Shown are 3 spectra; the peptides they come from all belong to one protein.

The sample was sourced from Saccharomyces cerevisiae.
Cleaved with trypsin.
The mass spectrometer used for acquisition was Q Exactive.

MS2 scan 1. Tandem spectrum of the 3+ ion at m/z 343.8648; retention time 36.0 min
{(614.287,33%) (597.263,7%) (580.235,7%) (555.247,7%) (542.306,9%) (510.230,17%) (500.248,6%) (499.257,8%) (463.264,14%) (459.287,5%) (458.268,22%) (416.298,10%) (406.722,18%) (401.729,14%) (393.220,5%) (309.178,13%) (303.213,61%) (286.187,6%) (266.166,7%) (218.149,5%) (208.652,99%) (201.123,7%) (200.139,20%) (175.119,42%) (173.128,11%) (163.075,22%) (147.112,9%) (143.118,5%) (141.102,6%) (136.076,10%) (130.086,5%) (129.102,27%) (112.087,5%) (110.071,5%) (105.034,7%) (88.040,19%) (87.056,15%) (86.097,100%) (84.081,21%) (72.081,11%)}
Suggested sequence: NIRDDLKR (confident)
Ion assignments:
{(614.287,33%)[b5+] (597.263,7%)[b5-NH3+] (580.235,7%)[?] (555.247,7%)[?] (542.306,9%)[?] (510.230,17%)[?] (500.248,6%)[internal IRDD] (499.257,8%)[b4+] (463.264,14%)[?] (459.287,5%)[?] (458.268,22%)[y7++] (416.298,10%)[y3+] (406.722,18%)[?] (401.729,14%)[y6++] (393.220,5%)[y6-NH3++] (309.178,13%)[?] (303.213,61%)[y2+] (286.187,6%)[y2-NH3+] (266.166,7%)[y4++] (218.149,5%)[?] (208.652,99%)[y3++] (201.123,7%)[?] (200.139,20%)[a2+] (175.119,42%)[y1+] (173.128,11%)[?] (163.075,22%)[?] (147.112,9%)[?] (143.118,5%)[?] (141.102,6%)[?] (136.076,10%)[?] (130.086,5%)[?] (129.102,27%)[?] (112.087,5%)[imm. R-NH3] (110.071,5%)[?] (105.034,7%)[?] (88.040,19%)[imm. D] (87.056,15%)[a1+] (86.097,100%)[imm. L/I] (84.081,21%)[imm. K-NH3] (72.081,11%)[?]}

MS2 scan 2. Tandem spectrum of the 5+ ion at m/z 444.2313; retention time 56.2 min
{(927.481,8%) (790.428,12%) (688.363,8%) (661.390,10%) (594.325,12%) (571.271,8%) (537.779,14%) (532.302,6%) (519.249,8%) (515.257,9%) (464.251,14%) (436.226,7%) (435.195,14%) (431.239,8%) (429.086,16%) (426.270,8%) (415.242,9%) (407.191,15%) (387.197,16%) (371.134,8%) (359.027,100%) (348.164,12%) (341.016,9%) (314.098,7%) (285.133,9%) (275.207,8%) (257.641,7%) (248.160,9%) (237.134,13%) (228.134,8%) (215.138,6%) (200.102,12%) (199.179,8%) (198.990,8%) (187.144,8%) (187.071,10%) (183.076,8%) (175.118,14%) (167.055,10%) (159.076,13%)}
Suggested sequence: AQVHPPPDSTLFHEEEKKK (confident)
Ion assignments:
{(927.481,8%)[y7+] (790.428,12%)[y6+] (688.363,8%)[y11++] (661.390,10%)[y5+] (594.325,12%)[y9++] (571.271,8%)[?] (537.779,14%)[y8++] (532.302,6%)[?] (519.249,8%)[?] (515.257,9%)[?] (464.251,14%)[y7++] (436.226,7%)[b4+] (435.195,14%)[?] (431.239,8%)[internal VHPP] (429.086,16%)[?] (426.270,8%)[?] (415.242,9%)[?] (407.191,15%)[internal PPPD] (387.197,16%)[?] (371.134,8%)[?] (359.027,100%)[?] (348.164,12%)[?] (341.016,9%)[?] (314.098,7%)[?] (285.133,9%)[?] (275.207,8%)[y2+] (257.641,7%)[?] (248.160,9%)[?] (237.134,13%)[?] (228.134,8%)[?] (215.138,6%)[?] (200.102,12%)[b2+] (199.179,8%)[?] (198.990,8%)[?] (187.144,8%)[?] (187.071,10%)[?] (183.076,8%)[b2-NH3+] (175.118,14%)[?] (167.055,10%)[?] (159.076,13%)[?]}

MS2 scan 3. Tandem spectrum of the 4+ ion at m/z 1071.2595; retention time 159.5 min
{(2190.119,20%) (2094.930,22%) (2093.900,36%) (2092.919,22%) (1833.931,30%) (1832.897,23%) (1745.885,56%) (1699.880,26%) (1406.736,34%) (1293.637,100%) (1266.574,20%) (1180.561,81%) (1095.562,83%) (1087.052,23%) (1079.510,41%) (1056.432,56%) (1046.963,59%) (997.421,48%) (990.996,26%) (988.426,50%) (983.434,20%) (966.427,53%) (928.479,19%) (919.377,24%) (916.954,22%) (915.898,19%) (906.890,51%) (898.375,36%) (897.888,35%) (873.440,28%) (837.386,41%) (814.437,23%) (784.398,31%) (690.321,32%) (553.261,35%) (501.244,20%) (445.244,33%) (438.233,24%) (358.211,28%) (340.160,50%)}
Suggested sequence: SIYHSDTDHPIFDNSTYVPIFSPNQILTLEFHDYQK (fairly confident)
Ion assignments:
{(2190.119,20%)[y18+] (2094.930,22%)[?] (2093.900,36%)[?] (2092.919,22%)[b18+] (1833.931,30%)[?] (1832.897,23%)[y15+] (1745.885,56%)[y14+] (1699.880,26%)[?] (1406.736,34%)[y11+] (1293.637,100%)[y10+] (1266.574,20%)[b11+] (1180.561,81%)[y9+] (1095.562,83%)[y18++] (1087.052,23%)[y18-NH3++] (1079.510,41%)[y8+] (1056.432,56%)[b9+] (1046.963,59%)[b18++] (997.421,48%)[b17++] (990.996,26%)[?] (988.426,50%)[b17-H2O++] (983.434,20%)[?] (966.427,53%)[y7+] (928.479,19%)[?] (919.377,24%)[b8+] (916.954,22%)[y15++] (915.898,19%)[b16++] (906.890,51%)[b16-H2O++] (898.375,36%)[?] (897.888,35%)[?] (873.440,28%)[y14++] (837.386,41%)[y6+] (814.437,23%)[?] (784.398,31%)[?] (690.321,32%)[y5+] (553.261,35%)[y4+] (501.244,20%)[b4+] (445.244,33%)[internal PIFS] (438.233,24%)[y3+] (358.211,28%)[internal PIF] (340.160,50%)[internal PNQ]}

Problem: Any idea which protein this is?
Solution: Tricalbin-3 (TCB3, Q03640).